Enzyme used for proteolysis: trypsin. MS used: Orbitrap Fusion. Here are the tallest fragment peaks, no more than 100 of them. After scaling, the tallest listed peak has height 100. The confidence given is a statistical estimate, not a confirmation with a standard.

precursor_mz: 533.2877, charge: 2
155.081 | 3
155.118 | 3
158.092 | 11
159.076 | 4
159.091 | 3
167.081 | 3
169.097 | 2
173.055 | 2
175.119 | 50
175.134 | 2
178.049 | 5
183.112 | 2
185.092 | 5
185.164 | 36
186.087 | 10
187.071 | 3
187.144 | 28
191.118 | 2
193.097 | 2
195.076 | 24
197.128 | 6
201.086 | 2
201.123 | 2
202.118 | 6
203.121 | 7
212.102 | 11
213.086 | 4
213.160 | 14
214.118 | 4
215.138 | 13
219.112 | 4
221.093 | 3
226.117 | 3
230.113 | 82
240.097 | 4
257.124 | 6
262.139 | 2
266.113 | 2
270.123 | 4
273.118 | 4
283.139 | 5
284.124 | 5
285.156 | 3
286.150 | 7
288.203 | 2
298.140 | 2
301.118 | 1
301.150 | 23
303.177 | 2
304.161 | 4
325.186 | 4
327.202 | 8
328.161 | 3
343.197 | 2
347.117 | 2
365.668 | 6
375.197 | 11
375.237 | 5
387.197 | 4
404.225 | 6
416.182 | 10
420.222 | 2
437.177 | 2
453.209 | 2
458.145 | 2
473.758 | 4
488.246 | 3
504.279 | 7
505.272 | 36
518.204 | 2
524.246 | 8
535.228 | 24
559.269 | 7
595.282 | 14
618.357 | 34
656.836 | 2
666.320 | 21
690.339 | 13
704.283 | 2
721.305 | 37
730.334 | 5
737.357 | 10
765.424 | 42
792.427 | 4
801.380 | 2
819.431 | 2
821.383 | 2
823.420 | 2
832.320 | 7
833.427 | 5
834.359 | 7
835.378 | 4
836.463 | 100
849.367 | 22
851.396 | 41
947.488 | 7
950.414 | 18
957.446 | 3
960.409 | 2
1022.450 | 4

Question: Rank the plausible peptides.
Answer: TQAFITTQR
Reliability: 99%

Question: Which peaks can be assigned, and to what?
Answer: 158.09 = y1-NH3, 175.12 = y1, 191.12 = int AF-CO, 202.12 = a2, 212.10 = b2-H2O, 213.09 = b2-NH3, 219.11 = int AF, 230.11 = b2, 283.14 = b3-H2O, 284.12 = b3-NH3, 286.15 = y2-NH3, 301.15 = b3, 303.18 = y2, 387.20 = y3-NH3, 404.23 = y3, 473.76 = y8-H2O^2, 488.25 = y4-NH3, 505.27 = y4, 618.36 = y5, 765.42 = y6, 819.43 = y7-NH3, 836.46 = y7, 947.49 = y8-NH3
Apparently also in the isolation window: ITQWC(+57.02)AER/2 at m/z 532.25, with 215.14 = b2, 304.16 = y2, 343.20 = b3, 375.20 = y3, 535.23 = y4, 721.31 = y5, 849.37 = y6, 950.41 = y7